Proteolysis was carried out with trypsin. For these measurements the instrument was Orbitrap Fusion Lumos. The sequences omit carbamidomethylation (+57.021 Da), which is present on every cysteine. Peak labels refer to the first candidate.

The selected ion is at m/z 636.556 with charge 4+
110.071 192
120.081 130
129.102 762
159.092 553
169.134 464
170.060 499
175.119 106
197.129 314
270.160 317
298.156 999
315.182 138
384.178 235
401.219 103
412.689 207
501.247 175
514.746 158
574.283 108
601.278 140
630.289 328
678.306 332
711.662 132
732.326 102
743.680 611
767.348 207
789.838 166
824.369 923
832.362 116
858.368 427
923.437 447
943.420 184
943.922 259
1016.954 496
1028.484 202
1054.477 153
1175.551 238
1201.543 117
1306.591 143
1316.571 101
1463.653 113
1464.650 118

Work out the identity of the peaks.
175.119 = y1, 501.247 = y3, 630.289 = y4, 767.348 = y5, 384.178 = y5^2+, 824.369 = y6, 412.689 = y6^2+, 923.437 = y7, 1054.477 = y8, 1201.543 = y9, 601.278 = y9^2+, 1316.571 = y10, 1463.653 = y11, 732.326 = y11^2+, 789.838 = y12^2+, 858.368 = y13^2+, 943.420 = y15^2+, 1016.954 = y16^2+, 678.306 = y16^3+, 743.680 = y18^3+, 315.182 = b2, 298.156 = b2-NH3, 169.134 = int(PV-CO), 197.129 = int(PV), 401.219 = int(PVFG), 110.071 = imm H, 120.081 = imm F, 159.092 = imm W, 943.922 = y15^2+ isotope, 1464.650 = y11 isotope

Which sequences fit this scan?
1. WKPVFGLHDFDFMVGHEYYR (0.99)

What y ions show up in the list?
y1, y3, y4, y5, y6, y7, y8, y9, y10, y11, y12, y13, y15, y16 and y18.